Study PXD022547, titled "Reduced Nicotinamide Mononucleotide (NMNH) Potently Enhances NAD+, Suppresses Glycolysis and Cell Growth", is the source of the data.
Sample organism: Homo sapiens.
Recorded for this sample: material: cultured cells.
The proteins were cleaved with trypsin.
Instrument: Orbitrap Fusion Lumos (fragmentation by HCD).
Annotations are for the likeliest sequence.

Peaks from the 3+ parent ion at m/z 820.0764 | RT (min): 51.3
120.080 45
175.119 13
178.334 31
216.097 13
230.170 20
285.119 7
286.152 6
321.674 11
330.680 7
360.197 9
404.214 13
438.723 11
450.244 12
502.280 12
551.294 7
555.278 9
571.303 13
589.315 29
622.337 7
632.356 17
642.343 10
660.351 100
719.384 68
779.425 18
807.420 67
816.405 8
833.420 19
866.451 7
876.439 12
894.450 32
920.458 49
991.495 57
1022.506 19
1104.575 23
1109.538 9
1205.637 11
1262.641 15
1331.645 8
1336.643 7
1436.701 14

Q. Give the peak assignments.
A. y1 +R (175.119), y3 +FQ (450.244), y4 +T (551.294), y5 +A (622.337), y6 +P (719.384), y6^2+ (360.197), y7 +N (833.420), y8 +S (920.458), y9 +A (991.495), y10 +L (1104.575), y11 +T (1205.637), y12 +G (1262.641), y14 +SS (1436.701), b4 (502.280), b5 +S (589.315), b6 +A (660.351), b7 +F (807.420), b8 +S (894.450), b9 +Q (1022.506), b10 +S (1109.538), y2-NH3 (286.152), y7-NH3 (816.405), y13-H2O (1331.645), b5-H2O (571.303), b6-H2O (642.343), b8-H2O (876.439), b13-H2O (1336.643), a6 (632.356), a7 (779.425), a8 (866.451), internal-SQ (216.097), immonium F (120.080), tag ion (230.170)

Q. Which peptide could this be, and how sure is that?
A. (tmt)-GAGSSAFSQSSGTLASNPATFQR
Reliability: 0.99
Runners-up: none

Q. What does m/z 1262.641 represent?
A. That peak, m/z 1262.641, is y12: the last 12 residues (GTLASNPATFQR), charge 1+.

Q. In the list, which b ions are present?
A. b4, b5, b6, b7, b8, b9 and b10.

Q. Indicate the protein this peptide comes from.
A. Decreased expression in renal and prostate cancer protein (DERPC, P0CG12), residues 365 to 387.

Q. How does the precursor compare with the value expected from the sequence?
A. Expected m/z 820.0768; deviation -0.5 ppm.